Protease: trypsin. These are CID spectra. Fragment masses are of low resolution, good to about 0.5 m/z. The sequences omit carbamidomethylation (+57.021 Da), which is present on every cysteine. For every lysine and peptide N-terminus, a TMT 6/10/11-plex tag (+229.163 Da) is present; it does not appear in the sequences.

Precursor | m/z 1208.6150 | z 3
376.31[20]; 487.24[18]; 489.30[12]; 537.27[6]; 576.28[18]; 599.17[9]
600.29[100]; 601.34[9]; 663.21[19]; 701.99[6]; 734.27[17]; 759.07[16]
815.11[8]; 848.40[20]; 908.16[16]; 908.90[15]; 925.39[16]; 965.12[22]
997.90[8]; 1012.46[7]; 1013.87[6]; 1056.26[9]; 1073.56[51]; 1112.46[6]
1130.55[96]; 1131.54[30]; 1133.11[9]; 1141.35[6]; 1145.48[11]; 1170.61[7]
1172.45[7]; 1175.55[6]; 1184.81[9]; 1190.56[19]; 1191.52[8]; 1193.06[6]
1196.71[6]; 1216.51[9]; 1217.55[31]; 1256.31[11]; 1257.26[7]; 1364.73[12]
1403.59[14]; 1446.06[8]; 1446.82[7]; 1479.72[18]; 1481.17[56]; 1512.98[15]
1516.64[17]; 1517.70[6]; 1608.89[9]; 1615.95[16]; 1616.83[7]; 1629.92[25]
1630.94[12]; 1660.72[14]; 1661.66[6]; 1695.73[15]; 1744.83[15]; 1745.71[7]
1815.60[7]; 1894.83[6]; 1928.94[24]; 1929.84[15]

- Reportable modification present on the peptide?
  No modifications to list.

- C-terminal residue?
  That is lysine (K).

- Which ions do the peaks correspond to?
  376.31	y1
487.24	b2
489.30	y2
537.27	y8^2
576.28	y3
600.29	b3
601.34	b3+i
663.21	y4
734.27	y5
848.40	y6
908.90	b14^2
925.39	b6
965.12	b15^2
997.90	y17^2
1012.46	b7
1073.56	y8
1112.46	y9-H2O
1130.55	y9
1131.54	y9+i
1175.55	y20-H2O^2
1184.81	y20^2
1217.55	y10
1364.73	y11
1403.59	b10
1446.06	b24^2
1479.72	y12
1481.17	b25^2
1512.98	y26^2
1516.64	b11
1517.70	b11+i
1608.89	y13
1615.95	b28-H2O^2
1695.73	y14
1744.83	b13
1745.71	b13+i
1928.94	b15
1929.84	b15+i

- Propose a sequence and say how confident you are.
  EQLPPMSEDFLLDALSEDFSGPQNASSLK
Confidence: 99%

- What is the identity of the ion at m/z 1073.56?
  The ion at m/z 1073.56 is y8, corresponding to the last 8 residues (PQNASSLK), charge 1+.

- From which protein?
  Calpastatin (CAST, P20810), residues 501 to 529.

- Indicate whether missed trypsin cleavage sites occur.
  The peptide contains none.